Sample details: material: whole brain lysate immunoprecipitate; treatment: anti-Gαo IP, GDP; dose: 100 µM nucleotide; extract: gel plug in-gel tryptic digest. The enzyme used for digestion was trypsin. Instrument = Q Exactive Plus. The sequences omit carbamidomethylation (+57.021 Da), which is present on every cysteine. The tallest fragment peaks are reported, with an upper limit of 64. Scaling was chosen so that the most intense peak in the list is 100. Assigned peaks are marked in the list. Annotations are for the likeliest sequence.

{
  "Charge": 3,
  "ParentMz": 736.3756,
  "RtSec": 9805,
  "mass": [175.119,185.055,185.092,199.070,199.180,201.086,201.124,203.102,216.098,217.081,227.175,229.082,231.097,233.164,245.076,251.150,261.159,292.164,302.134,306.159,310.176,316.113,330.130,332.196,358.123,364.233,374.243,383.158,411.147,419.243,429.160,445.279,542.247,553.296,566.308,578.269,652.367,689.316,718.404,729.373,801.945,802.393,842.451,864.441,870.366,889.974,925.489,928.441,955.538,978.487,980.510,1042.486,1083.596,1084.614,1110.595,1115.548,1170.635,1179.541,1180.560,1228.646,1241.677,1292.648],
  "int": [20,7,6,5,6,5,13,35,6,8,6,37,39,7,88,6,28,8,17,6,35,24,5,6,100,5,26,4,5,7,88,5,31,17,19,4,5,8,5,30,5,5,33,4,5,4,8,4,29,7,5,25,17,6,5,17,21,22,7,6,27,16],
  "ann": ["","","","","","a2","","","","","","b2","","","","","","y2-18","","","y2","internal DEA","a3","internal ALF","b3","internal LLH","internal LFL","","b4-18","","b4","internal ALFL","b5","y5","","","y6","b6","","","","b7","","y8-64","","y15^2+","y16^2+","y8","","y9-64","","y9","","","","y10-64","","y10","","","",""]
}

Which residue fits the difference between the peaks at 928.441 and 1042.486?
The gap is 114.045, which matches asparagine (N), residue mass 114.043.

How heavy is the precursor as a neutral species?
The m/z less the proton mass (1.00728), all multiplied by 3, is 2206.105 Da.

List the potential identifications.
[+42.0106]-ADEALFLLLHNEM[+15.9949]VSGVYK
Match confidence: 0.99
Other possibilities: none close